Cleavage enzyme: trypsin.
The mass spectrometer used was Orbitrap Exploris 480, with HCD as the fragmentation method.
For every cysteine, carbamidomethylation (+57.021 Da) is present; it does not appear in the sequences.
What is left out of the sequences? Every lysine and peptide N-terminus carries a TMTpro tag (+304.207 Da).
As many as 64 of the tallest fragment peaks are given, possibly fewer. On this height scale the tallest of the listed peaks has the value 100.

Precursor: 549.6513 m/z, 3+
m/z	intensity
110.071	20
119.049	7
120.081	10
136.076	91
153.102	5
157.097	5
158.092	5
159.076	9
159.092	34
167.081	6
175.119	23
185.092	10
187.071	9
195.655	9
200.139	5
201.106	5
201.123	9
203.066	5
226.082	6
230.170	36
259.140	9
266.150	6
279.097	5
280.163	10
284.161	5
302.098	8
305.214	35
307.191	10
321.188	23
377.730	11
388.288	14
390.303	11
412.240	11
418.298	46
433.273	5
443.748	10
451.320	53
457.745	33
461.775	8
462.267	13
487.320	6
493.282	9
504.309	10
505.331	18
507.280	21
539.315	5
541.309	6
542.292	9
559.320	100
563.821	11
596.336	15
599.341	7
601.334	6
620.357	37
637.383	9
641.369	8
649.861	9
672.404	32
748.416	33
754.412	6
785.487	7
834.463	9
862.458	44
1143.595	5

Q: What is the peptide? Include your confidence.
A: ISDQNIIPSVTR
Certainty: secure, 99%
Runners-up: none

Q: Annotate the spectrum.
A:
  158.092 y1-NH3
  175.119 y1
  259.140 y2-NH3
  266.150 internal-PSV-H2O
  280.163 y5²⁺
  284.161 internal-PSV
  305.214 whole tag
  390.303 a1
  418.298 b1
  462.267 y4
  487.320 b2-H2O
  505.331 b2
  541.309 y5-H2O
  542.292 y5-NH3
  559.320 y5
  620.357 b3
  672.404 y6
  748.416 b4
  785.487 y7
  834.463 a5
  862.458 b5

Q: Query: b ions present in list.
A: b1, b2, b3, b4 and b5.

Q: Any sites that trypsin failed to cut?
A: The peptide contains none.

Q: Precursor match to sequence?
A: Taking 549.6514 as the calculated m/z, the error equals -0.2 ppm.